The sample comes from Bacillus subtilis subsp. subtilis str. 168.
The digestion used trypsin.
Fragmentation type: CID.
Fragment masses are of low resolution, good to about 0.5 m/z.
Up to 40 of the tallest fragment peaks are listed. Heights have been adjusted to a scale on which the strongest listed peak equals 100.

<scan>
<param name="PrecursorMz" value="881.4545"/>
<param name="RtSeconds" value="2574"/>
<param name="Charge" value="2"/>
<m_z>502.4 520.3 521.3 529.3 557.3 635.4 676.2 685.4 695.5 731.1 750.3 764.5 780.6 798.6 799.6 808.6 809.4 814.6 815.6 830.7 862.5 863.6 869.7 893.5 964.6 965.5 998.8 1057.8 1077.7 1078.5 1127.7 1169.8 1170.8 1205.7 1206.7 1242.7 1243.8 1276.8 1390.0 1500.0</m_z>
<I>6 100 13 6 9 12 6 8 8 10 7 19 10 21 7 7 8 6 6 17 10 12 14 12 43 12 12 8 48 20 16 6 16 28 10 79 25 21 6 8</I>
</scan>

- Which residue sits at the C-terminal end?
  Arginine, R.

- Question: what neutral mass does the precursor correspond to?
  Take the m/z, subtract 1.00728, multiply what remains by 2, and you get 1760.894 Da.

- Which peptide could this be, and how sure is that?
  MGIALAKLAEEDPTFR, probability 99%

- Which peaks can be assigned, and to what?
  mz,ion
520.3,y4+
1242.7,b12+
1077.7,y9+
964.6,y8+
1205.7,y10+
1243.8,b12+ M+1
1276.8,y11+
798.6,b8+
1078.5,y9+ M+1
764.5,y6+
1127.7,b11+
869.7,b9+
521.3,y4+ M+1
635.4,y5+
893.5,y7+
965.5,y8+ M+1
998.8,b10+
780.6,b8-H2O+
731.1,y13++
1206.7,y10+ M+1
557.3,b6+
685.4,b7+
695.5,y12++
799.6,b8+ M+1
502.4,y4-H2O+
529.3,a6+
1390.0,y12+